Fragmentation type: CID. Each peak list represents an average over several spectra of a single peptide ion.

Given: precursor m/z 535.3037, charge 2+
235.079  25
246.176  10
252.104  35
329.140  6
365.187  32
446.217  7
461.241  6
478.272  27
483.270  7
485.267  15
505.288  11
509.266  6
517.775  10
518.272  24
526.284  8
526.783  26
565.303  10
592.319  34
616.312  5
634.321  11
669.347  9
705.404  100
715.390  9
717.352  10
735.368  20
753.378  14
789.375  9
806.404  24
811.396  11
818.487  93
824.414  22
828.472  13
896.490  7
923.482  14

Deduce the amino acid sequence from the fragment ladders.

Precursor m/z = 535.3037, charge = 2+, neutral mass = 1068.593 Da.

y ions read from the C-terminal end; the starting point is water plus a proton (19.018):
y2 246.176: +227.158 = possibly A + R, or K + V (order not shown)
y ion 505.288: +259.112 = possibly C + R, or M + Q (order not shown)
y ion 592.319: +87.031 = S
y ion 705.404: +113.085 = L/I
y ion 818.487: +113.083 = L/I
The last y ion falls 251.11 short of MH+, which corresponds to possibly H + N (order not shown)

b series, read from the N-terminus, starting from a proton (1.007):
b2 252.104: +251.097 = possibly H + N (order not shown)
b3 365.187: +113.083 = L/I
b4 478.272: +113.085 = L/I
b5 565.303: +87.031 = S
b7 753.378: +188.075 = possibly G + M, or S + T (order not shown)
b8 824.414: +71.036 = A
b9 923.482: +99.068 = V
Remainder from the last b ion to MH+ minus water: 128.11 = K

Putting the steps together: {251.097}LLS{188.075}AVK. This is not a full sequence. Leu and Ile weigh the same, so both are written L.

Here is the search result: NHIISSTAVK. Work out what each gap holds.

Gap 251.097 -> NH (251.102)
Gap 188.075 -> ST (188.080)
Peptide mass: 1068.593 Da (calculated).

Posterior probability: 99%
Fragment annotation: 246.176: y2 +VK; 505.288: y5 +STA; 592.319: y6 +S; 705.404: y7 +I; 818.487: y8 +I; 252.104: b2 +NH; 365.187: b3 +I; 478.272: b4 +I; 565.303: b5 +S; 753.378: b7 +ST; 824.414: b8 +A; 923.482: b9 +V; 235.079: b2-NH3; 461.241: b4-NH3; 634.321: b6-H2O; 735.368: b7-H2O; 806.404: b8-H2O; 526.284: prec-H2O 2+; 526.783: prec-NH3 2+